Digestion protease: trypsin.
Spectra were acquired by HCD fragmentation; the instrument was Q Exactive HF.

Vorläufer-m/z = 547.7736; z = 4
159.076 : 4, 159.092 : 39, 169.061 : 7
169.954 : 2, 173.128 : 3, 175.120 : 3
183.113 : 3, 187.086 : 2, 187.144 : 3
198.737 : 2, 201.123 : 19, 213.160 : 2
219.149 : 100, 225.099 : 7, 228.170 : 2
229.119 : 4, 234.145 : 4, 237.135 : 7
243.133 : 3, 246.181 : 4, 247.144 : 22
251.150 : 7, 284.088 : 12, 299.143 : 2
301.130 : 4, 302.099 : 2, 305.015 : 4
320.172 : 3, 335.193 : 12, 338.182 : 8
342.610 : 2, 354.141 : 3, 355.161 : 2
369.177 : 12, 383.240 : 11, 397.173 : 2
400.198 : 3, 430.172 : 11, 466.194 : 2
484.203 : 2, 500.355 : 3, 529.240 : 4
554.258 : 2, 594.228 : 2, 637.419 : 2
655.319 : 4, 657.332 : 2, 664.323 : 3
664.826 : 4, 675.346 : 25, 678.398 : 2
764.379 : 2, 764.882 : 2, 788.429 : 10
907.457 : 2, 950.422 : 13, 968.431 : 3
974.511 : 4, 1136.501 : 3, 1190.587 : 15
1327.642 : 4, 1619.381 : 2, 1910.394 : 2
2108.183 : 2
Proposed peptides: {"FVEGDISIHSEWIEYHVK": "high, 99%"}
Calculated monoisotopic mass: 2187.0637 Da
Mass error: +0.7 ppm
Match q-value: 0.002
Specificity: one end was not made by the enzyme
Ion assignments:
159.076 : 4 "?", 159.092 : 39 "imm W", 169.061 : 7 "?"
169.954 : 2 "?", 173.128 : 3 "internal-IS-CO", 175.120 : 3 "?"
183.113 : 3 "internal-IS-H2O", 187.086 : 2 "?", 187.144 : 3 "?"
198.737 : 2 "?", 201.123 : 19 "internal-IS", 213.160 : 2 "?"
219.149 : 100 "a2", 225.099 : 7 "internal-HS", 228.170 : 2 "y2-H2O"
229.119 : 4 "internal-VE", 234.145 : 4 "?", 237.135 : 7 "internal-HV"
243.133 : 3 "internal-IE", 246.181 : 4 "y2", 247.144 : 22 "b2"
251.150 : 7 "internal-IH", 284.088 : 12 "internal-EGD-H2O", 299.143 : 2 "?"
301.130 : 4 "internal-YH", 302.099 : 2 "internal-EGD", 305.015 : 4 "?"
320.172 : 3 "internal-SIH-H2O", 335.193 : 12 "?", 338.182 : 8 "internal-SIH"
342.610 : 2 "?", 354.141 : 3 "internal-HSE", 355.161 : 2 "?"
369.177 : 12 "?", 383.240 : 11 "y3", 397.173 : 2 "?"
400.198 : 3 "internal-YHV", 430.172 : 11 "internal-EYH", 466.194 : 2 "?"
484.203 : 2 "?", 500.355 : 3 "?", 529.240 : 4 "internal-EYHV"
554.258 : 2 "?", 594.228 : 2 "?", 637.419 : 2 "?"
655.319 : 4 "y10-H2O++", 657.332 : 2 "y5-H2O", 664.323 : 3 "y10++"
664.826 : 4 "y10++ M+1", 675.346 : 25 "y5", 678.398 : 2 "?"
764.379 : 2 "y12++", 764.882 : 2 "y12++ M+1", 788.429 : 10 "y6"
907.457 : 2 "?", 950.422 : 13 "?", 968.431 : 3 "?"
974.511 : 4 "y7", 1136.501 : 3 "?", 1190.587 : 15 "y9"
1327.642 : 4 "y10", 1619.381 : 2 "?", 1910.394 : 2 "?"
2108.183 : 2 "?"